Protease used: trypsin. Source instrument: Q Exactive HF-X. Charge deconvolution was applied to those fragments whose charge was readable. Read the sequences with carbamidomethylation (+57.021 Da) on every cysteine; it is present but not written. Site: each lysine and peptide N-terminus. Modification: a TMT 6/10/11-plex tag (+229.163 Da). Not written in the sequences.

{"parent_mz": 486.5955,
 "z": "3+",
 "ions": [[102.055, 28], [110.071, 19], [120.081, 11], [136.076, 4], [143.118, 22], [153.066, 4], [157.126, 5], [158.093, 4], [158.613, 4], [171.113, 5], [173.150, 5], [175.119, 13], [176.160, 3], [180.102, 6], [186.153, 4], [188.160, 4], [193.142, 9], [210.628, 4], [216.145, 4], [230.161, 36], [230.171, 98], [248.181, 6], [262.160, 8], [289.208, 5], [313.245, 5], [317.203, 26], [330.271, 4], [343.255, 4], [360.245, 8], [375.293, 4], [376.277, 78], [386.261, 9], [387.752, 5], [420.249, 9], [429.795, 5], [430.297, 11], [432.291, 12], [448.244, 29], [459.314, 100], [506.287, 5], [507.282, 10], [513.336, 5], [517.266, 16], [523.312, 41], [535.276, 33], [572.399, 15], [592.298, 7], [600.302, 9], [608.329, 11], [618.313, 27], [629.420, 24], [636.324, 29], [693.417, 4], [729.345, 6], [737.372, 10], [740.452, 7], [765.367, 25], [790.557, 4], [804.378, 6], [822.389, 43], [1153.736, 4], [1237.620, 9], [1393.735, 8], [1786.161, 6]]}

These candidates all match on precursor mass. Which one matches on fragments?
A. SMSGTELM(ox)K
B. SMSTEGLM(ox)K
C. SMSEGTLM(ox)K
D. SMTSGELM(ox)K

The answer is B. b and y ions that find a matching peak: 8 for A, 10 for B, 7 for C and 7 for D.

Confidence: 99%
Peak assignments:
102.055  imm E
230.161  y2-CH4SO 2+
230.171  whole tag
262.160  y2 2+
289.208  a1
317.203  b1
376.277  y1
420.249  a2
448.244  b2
459.314  y2-CH4SO
506.287  y2-NH3
507.282  a3
517.266  b3-H2O
523.312  y2
535.276  b3
572.399  y3-CH4SO
608.329  a4
618.313  b4-H2O
629.420  y4-CH4SO
636.324  b4
693.417  y4
737.372  a5
765.367  b5
804.378  b6-H2O
822.389  b6